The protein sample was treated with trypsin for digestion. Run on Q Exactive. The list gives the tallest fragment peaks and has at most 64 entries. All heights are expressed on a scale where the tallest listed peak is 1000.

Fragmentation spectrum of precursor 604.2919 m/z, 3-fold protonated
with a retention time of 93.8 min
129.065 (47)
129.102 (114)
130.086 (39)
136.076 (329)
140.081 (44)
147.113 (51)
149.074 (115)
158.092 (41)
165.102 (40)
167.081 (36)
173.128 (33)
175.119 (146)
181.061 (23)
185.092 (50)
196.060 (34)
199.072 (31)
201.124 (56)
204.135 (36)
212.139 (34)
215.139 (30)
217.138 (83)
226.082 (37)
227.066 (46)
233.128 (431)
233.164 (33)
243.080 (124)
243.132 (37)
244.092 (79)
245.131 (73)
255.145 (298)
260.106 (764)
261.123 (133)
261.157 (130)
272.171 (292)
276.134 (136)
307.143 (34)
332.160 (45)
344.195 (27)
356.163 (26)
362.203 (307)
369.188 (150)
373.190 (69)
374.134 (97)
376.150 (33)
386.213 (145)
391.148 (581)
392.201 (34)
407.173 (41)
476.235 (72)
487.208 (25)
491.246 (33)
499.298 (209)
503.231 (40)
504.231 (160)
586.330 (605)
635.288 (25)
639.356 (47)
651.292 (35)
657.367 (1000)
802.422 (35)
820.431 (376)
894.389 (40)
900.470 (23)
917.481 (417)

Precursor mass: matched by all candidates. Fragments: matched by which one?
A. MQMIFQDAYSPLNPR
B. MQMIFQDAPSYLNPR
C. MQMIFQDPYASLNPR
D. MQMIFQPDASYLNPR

C, that is, MQMIFQDPYASLNPR.

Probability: 99%
Peaks accounted for:
* 136.08 = immonium Y
* 158.09 = y1-NH3+
* 173.13 = int. SL-CO
* 175.12 = y1+
* 201.12 = int. SL
* 217.14 = int. MI-CO
* 233.13 = int. PY-CO
* 243.08 = b2-NH3+
* 244.09 = int. QD
* 245.13 = int. MI
* 255.15 = y2-NH3+
* 260.11 = b2+
* 261.12 = int. PY
* 272.17 = y2+
* 276.13 = int. FQ
* 332.16 = int. PYA
* 369.19 = y3-NH3+
* 373.19 = int. QMI
* 376.15 = int. DPY
* 386.21 = y3+
* 391.15 = b3+
* 392.20 = int. MIF
* 476.24 = a4+
* 487.21 = b4-NH3+
* 499.30 = y4+
* 504.23 = b4+
* 586.33 = y5+
* 639.36 = y6-H2O+
* 651.29 = b5+
* 657.37 = y6+
* 802.42 = y7-H2O+
* 820.43 = y7+
* 894.39 = b7+
* 917.48 = y8+